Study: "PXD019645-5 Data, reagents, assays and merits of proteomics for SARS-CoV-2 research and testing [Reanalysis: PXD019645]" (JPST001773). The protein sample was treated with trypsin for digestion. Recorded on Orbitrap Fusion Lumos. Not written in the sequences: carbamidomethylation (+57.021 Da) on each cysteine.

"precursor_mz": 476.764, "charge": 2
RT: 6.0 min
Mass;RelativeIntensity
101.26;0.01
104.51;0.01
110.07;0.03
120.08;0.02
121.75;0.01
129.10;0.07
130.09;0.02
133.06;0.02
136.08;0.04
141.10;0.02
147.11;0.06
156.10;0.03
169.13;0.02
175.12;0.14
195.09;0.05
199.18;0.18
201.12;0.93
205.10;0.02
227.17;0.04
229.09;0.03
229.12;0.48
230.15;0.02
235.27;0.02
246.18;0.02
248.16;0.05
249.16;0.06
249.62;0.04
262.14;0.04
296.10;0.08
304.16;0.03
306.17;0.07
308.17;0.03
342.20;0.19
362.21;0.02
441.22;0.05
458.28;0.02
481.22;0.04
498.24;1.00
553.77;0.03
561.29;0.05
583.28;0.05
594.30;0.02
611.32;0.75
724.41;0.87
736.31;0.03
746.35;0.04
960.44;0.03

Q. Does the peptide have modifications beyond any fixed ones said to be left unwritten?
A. No, none to report.

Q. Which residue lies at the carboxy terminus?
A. Arginine, written R.

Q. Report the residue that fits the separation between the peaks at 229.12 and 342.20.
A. gap=113.08; residue=leucine or isoleucine (L/I); residue mass=113.08

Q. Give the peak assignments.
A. y1 175.12, y2 304.16, y3 441.22, y4 498.24, y4++ 249.62, y5 611.32, y5++ 306.17, y6 724.41, b2 229.12, b3 342.20, y4-NH3 481.22, y5-NH3 594.30, a2 201.12, int. GH 195.09, int. IL-CO 199.18, int. IL 227.17, int. IGH 308.17, H immonium 110.07

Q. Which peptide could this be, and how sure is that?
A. DILIGHER
Chance of being right: 99%

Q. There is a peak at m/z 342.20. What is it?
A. That peak, m/z 342.20, is b3: the first 3 residues (DIL), charge 1+.